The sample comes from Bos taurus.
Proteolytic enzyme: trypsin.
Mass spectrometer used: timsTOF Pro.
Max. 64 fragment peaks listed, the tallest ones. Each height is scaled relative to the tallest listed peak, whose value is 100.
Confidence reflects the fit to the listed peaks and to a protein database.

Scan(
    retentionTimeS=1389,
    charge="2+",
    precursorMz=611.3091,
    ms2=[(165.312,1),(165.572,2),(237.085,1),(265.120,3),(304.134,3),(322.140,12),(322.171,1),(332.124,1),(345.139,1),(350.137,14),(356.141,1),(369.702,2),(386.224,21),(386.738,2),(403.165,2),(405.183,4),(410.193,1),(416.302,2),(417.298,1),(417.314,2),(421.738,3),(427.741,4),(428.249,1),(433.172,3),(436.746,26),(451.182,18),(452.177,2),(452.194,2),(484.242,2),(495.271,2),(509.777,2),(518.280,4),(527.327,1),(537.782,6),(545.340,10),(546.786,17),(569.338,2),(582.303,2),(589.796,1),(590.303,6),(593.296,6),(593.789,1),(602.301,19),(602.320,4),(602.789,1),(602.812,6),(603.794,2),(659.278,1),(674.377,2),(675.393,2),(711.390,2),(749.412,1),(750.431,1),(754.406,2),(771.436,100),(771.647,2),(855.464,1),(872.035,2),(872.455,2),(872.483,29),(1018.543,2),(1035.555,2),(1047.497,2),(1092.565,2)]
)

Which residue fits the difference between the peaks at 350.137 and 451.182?
Between the peaks lies a gap of 101.045, matching threonine (T), for which the residue mass is 101.048.

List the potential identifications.
(ac)-SGYTPEEKLR - firm, 99%

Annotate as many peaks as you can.
y3 at 416.302; y4 at 545.340; y5 at 674.377; y6 at 771.436; y6++ at 386.224; y7 at 872.483; y7++ at 436.746; y8 at 1035.555; y8++ at 518.280; y9 at 1092.565; y9++ at 546.786; b3 at 350.137; b4 at 451.182; b9 at 1047.497; y4-H2O at 527.327; y6-NH3 at 754.406; y7-NH3 at 855.464; y7-H2O++ at 427.741; y9-H2O++ at 537.782; b3-H2O at 332.124; b4-H2O at 433.172; b6-H2O at 659.278; a3 at 322.140; p-H2O++ at 602.301; p-NH3++ at 602.789; internal YT at 265.120; internal PEEK at 484.242

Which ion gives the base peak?
m/z 771.436 is labelled y6, which refers to the last 6 residues (PEEKLR), charge 1+.

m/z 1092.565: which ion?
Identity of m/z 1092.565: y9 - the last 9 residues (GYTPEEKLR), charge 1+.